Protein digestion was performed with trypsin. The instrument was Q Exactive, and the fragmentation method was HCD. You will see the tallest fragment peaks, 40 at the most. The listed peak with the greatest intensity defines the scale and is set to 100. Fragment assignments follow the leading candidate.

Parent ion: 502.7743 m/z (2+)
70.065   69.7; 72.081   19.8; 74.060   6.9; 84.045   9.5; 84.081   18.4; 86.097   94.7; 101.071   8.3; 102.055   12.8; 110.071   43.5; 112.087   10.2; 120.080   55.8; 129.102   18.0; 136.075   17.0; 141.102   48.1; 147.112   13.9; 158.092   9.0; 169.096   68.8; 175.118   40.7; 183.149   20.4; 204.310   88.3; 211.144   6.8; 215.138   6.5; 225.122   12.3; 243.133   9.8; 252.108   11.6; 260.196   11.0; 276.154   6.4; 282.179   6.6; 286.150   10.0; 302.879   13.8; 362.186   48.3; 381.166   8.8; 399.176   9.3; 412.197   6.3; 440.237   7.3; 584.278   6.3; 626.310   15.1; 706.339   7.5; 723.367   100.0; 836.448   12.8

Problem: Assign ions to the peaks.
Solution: 175.118 (y1 +R), 440.237 (y3 +QH), 626.310 (y4 +W), 723.367 (y5 +P), 362.186 (y5(2+)), 836.448 (y6 +L), 169.096 (b2 +AP), 282.179 (b3 +L), 158.092 (y1-NH3), 706.339 (y5-NH3), 141.102 (a2), 183.149 (int PL-CO), 211.144 (int PL), 412.197 (int PWQ), 70.065 (imm(P)), 84.045 (imm(Q-NH3)), 86.097 (imm(L/I)), 101.071 (imm(Q)), 110.071 (imm(H)), 112.087 (imm(R-NH3))

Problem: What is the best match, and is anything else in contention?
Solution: APLPWQHR
Posterior probability: 99%
Other candidates: nothing close

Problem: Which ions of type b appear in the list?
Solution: b2 and b3.